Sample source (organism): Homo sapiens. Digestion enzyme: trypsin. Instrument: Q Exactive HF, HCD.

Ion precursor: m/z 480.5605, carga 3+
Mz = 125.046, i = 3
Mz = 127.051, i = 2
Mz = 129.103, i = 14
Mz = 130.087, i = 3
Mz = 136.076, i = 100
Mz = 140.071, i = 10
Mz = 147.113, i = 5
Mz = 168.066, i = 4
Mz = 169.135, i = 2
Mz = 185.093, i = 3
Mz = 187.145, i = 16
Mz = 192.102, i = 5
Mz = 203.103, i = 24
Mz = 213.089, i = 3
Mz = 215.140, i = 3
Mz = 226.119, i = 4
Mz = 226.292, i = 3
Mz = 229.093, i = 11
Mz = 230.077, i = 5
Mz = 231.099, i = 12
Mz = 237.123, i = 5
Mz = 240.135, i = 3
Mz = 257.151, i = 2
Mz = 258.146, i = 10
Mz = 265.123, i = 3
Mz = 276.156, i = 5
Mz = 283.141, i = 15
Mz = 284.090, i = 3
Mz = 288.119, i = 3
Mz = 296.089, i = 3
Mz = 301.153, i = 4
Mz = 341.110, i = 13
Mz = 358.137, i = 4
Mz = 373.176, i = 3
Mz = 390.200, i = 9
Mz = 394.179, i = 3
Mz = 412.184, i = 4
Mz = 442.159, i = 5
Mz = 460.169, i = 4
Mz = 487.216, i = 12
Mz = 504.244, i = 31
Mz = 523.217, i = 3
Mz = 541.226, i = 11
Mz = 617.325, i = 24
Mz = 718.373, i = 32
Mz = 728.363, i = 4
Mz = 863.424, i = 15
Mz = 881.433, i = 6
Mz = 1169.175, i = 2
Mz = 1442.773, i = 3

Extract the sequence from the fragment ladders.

Precursor neutral mass is 1438.660 Da (m/z 480.5605, charge state 3+).

y ladder as read from the C-terminus, with water plus a proton (19.018) as the base:
y1 147.113: +128.095 = K
y2 276.156: +129.043 = E
y3 390.200: +114.044 = N
y4 504.244: +114.044 = N
y5 617.325: +113.081 = L/I
y6 718.373: +101.048 = T
y7 881.433: +163.060 = Y
From the end of the y ladder to the whole peptide (MH+): 558.23 = a gap of unknown composition

The b-ion series, read from the N-terminus, with a start of 1.007 (one proton):
b2 231.099: +230.092 = a gap that may be E + T, or M + V (this step gives no order)
b3 288.119: +57.020 = G
b5 460.169: +172.050 = a gap that may be D + G (this step gives no order)

Between the cleavages of b 460.169 and y 881.433, by the precursor mass: 99.07 = V

Combined: {230.092}G{172.050}VYTLNNEK. These steps give only the mass of each gap. Mass does not tell L from I, so L stands for either.

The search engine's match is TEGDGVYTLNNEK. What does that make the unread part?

TE weighs 230.090, for the gap of 230.092.
DG weighs 172.048, for the gap of 172.050.
Its calculated mass is 1438.658 Da, and the precursor gives 1438.660.

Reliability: very strong
Fragment ions: 129.103 y1-H2O, 130.087 y1-NH3, 136.076 imm(Y), 147.113 y1, 187.145 internal TL-CO, 203.103 a2, 213.089 b2-H2O, 215.140 internal TL, 229.093 internal NN, 230.077 internal GDG, 231.099 b2, 258.146 y2-H2O, 276.156 y2, 288.119 b3, 358.137 internal NNE, 373.176 y3-NH3, 390.200 y3, 442.159 b5-H2O, 460.169 b5, 487.216 y4-NH3, 504.244 y4, 541.226 b6-H2O, 617.325 y5, 718.373 y6, 863.424 y7-H2O, 881.433 y7